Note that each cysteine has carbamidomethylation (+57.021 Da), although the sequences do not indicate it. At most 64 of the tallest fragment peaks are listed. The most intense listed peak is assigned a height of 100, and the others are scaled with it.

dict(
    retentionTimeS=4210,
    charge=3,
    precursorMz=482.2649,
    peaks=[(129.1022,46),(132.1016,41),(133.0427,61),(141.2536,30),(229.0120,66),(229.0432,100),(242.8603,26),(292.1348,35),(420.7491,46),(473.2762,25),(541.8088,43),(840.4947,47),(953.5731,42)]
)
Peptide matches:
- KKLNGLADLEACI 0.99
Mods: only the fixed ones; Formula: C62H109N17O20S; Calculated monoisotopic mass: 1443.7756 Da; Mass error: -1.9 ppm; From protein: Prolyl endopeptidase-like (PREPL, Q4J6C6); Protein positions: 527-539; Protein's organism: Homo sapiens; Precursor neutral mass: 1443.773 Da
Ions assigned:
132.1016 y1
292.1348 y2
129.1022 b2^2
840.4947 b8
420.7491 b8^2
953.5731 b9
541.8088 b10^2
133.0427 imm. C(cam)

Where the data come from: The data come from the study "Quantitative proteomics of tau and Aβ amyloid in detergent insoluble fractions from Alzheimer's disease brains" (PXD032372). Species: Homo sapiens. Recorded for this sample: material: frontal cortex; clinical group: Alzheimer's disease. The proteins underwent Lys-N digestion. Fragment spectra were generated by HCD and measured on Orbitrap Eclipse.